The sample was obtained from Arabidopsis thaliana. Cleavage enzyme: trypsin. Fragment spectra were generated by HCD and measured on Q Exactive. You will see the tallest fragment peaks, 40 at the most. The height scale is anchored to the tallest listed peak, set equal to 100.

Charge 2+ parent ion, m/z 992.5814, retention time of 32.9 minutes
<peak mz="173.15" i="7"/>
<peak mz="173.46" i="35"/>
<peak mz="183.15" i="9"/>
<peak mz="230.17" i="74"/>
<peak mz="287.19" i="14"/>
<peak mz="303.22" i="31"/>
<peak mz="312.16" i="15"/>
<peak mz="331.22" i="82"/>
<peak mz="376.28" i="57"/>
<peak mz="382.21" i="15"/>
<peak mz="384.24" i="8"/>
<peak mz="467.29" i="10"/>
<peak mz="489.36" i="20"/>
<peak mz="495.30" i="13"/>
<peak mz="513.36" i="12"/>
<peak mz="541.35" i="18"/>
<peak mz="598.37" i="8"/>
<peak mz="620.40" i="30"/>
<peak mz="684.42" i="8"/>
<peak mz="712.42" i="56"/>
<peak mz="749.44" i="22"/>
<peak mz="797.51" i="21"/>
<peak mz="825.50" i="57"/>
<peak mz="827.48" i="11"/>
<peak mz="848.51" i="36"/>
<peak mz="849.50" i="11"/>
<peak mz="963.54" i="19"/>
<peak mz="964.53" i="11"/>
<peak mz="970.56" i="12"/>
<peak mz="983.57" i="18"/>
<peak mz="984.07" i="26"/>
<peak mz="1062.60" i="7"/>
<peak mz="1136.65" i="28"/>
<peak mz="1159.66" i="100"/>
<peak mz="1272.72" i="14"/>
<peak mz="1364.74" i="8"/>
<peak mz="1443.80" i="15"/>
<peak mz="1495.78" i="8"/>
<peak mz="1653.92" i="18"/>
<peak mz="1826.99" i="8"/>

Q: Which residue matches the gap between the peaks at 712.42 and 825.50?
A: For a gap of 113.08, the match is leucine or isoleucine (L/I), with residue mass 113.08.

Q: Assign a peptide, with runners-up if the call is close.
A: (+229.16)-TPIGNLPVDVEMIK(+229.16) (0.99)

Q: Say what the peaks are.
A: y1 (376.28); y2 (489.36); y3 (620.40); y4 (749.44); y5 (848.51); y6 (963.54); y7 (1062.60); y8 (1159.66); y11 (1443.80); y13(2+) (827.48); b1 (331.22); b3 (541.35); b4 (598.37); b5 (712.42); b6 (825.50); b9 (1136.65); a1 (303.22); a3 (513.36); a6 (797.51); precursor-H2O(2+) (983.57); precursor-NH3(2+) (984.07); PVD internal (312.16); PIGN internal (382.21); tag ion (230.17)

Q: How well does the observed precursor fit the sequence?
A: Error in ppm: +0.1 (calculated m/z 992.5813).

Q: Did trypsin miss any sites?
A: No.